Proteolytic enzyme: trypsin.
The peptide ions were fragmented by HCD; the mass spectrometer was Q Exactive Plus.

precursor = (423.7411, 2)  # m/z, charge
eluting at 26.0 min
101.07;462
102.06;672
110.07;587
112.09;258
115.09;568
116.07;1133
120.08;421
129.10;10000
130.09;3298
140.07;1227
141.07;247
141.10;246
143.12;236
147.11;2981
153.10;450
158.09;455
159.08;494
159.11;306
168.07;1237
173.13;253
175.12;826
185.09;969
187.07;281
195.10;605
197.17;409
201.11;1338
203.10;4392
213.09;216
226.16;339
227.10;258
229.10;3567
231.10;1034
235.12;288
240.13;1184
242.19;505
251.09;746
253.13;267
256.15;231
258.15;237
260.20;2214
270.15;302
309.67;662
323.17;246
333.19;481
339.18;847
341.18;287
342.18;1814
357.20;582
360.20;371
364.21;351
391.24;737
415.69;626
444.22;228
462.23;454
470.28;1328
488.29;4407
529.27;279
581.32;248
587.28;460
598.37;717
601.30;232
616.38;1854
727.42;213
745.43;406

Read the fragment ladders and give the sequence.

The precursor sits at m/z 423.7411 with charge 2+, so the neutral mass is 845.468 Da.

y series read C-terminus first; origin at water plus a proton (19.018):
y1 147.11: +128.09 = K
y2 260.20: +113.09 = L/I
y3 391.24: +131.04 = M
y4 488.29: +97.05 = P
y5 616.38: +128.09 = K
y6 745.43: +129.05 = E
Delta (MH+ - last y): 101.04 = T

The b series goes from the N-terminus, and its starting value is a proton (1.007):
b2 231.10: +230.09 = perhaps E + T, or M + V (order unknown)
b(n) 587.28: +356.18 = a gap, not read here
Last b ion to whole peptide (MH+, less water): 241.18 = perhaps K + L/I (order unknown)

TEKPMLK, calculated mass 845.468 Da, is the peptide that was matched. The steps do not tell L from I, so the letters chosen there are not shown by the ladders.

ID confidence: 0.99
Fragment assignments:
102.06  imm(E)
129.10  y1-18
130.09  y1-17
147.11  y1
203.10  a2
213.09  b2-18
231.10  b2
242.19  y2-18
260.20  y2
341.18  b3-18
342.18  PML internal
357.20  KPM internal
364.21  y6-18^2+
391.24  y3
470.28  y4-18
488.29  y4
587.28  b5
616.38  y5
727.42  y6-18
745.43  y6